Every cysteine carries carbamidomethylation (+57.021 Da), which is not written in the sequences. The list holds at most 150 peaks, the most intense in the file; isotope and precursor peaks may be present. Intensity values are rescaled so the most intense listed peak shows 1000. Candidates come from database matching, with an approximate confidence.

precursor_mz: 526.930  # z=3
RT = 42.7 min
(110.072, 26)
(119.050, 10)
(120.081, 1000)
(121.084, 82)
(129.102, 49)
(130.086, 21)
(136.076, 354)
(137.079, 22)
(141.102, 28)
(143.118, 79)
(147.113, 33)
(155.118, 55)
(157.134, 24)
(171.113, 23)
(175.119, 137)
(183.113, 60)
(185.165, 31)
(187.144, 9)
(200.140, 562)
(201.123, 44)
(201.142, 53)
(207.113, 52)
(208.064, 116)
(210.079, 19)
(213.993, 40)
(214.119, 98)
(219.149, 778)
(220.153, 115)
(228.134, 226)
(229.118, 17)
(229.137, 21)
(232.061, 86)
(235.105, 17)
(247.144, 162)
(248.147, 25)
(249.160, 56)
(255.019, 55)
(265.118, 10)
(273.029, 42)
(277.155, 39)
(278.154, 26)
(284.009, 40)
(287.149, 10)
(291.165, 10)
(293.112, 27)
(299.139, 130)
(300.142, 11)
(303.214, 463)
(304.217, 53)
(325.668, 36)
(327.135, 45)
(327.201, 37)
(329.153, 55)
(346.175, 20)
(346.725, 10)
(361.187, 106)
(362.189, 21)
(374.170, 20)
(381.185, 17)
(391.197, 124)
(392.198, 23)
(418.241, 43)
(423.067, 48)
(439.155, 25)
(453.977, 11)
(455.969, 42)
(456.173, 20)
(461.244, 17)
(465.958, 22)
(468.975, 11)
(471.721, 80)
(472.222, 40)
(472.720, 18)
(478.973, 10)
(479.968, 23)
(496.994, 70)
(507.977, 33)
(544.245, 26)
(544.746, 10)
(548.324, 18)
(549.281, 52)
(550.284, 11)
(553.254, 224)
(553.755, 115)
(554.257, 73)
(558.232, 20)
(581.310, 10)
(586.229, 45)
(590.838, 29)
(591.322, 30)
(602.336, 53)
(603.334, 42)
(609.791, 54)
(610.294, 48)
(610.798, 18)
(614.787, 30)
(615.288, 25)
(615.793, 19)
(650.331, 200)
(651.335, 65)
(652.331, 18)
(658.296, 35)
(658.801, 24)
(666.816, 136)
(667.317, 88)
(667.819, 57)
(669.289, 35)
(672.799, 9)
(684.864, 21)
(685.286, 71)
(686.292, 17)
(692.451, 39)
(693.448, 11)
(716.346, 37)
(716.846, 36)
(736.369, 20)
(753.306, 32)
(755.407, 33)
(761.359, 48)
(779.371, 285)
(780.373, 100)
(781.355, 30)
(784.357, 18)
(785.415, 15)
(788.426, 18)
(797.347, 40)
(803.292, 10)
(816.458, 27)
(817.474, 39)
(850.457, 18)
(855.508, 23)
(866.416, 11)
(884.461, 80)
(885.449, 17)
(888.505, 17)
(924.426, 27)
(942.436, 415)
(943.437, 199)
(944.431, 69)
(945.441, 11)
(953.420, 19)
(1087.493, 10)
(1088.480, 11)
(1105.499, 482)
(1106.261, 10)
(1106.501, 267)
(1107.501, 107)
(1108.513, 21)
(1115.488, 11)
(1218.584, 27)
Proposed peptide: FVNIYYETMDKR, 90%
Mods: none; Molecular formula: C72H107N17O21S; Calculated monoisotopic mass: 1577.7548 Da; Share of listed intensity explained: 76%; Backbone bonds with an ion: 11 of 11; Taxon: Homo sapiens; Neutral mass: 1577.768 Da
Ion assignments:
mz,ion
120.081,imm F
121.084,imm F iso1
136.076,imm Y
137.079,imm Y iso1
175.119,y1
200.140,int. NI-CO
201.142,int. NI-CO iso1
214.119,int. VN
219.149,a2
220.153,a2 iso1
228.134,int. NI
229.137,int. NI iso1
247.144,b2
248.147,b2 iso1
249.160,int. IY-CO
265.118,int. YE-CO
277.155,int. IY
293.112,int. YE
299.139,int. YY-CO
300.142,int. YY-CO iso1
303.214,y2
304.217,y2 iso1
325.668,y5^2
327.135,int. YY
327.201,int. VNI
361.187,b3
362.189,b3 iso1
381.185,y6-H2O^2
391.197,int. NIY
392.198,int. NIY iso1
418.241,y3
456.173,int. YYE
471.721,y7^2
472.222,y7^2 iso1
472.720,y7^2 iso2
544.245,y8-H2O^2
544.746,y8-H2O^2 iso1
549.281,y4
550.284,y4 iso1
553.254,y8^2
553.755,y8^2 iso1
554.257,int. NIYY
609.791,y9^2
610.294,y9^2 iso1
610.798,y9^2 iso2
650.331,y5
651.335,y5 iso1
666.816,y10^2
667.317,y10^2 iso1
667.819,y10^2 iso2
716.346,y11^2
716.846,y11^2 iso1
761.359,y6-H2O
779.371,y6
780.373,y6 iso1
924.426,y7-H2O
942.436,y7
943.437,y7 iso1
1087.493,y8-H2O
1088.480,y8-NH3
1105.499,y8
1106.501,y8 iso1
1107.501,y8 iso2
1108.513,y8 iso3
1218.584,y9

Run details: Species of origin: Homo sapiens. Fragmented by HCD.